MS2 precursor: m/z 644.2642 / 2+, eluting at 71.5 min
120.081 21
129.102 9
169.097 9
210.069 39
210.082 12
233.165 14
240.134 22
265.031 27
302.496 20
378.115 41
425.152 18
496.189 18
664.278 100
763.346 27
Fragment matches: 425.152 y3, 496.189 y4, 664.278 y6, 763.346 y7, 265.031 b2, 378.115 b3, 129.102 y1-H2O, 169.097 internal-PA, 240.134 internal-PAA, 120.081 imm(F)
Possible identities:
  C[+45.9877]DIFVPAAC[+45.9877]EK (0.99)
PTMs: methylthio (MMTS) blocking on C1 and methylthio (MMTS) blocking on C9
Chemical formula: C54H86N12O16S4
Error: -2.3 ppm
Intensity explained: 77%
Bonds covered: 6 of 10
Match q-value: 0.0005
Observed mass: 1286.514 Da

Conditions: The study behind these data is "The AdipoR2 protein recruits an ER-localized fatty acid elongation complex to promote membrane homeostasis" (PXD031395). The study's record names Caenorhabditis elegans and Homo sapiens. Experimental condition: material: whole worms; genotype: HA::PAQR-2 (endogenous tag); extract: anti-HA immunoprecipitate; method: Q Exactive HF, HCD. Proteins were subjected to digestion with trypsin. Fragmentation was done with HCD.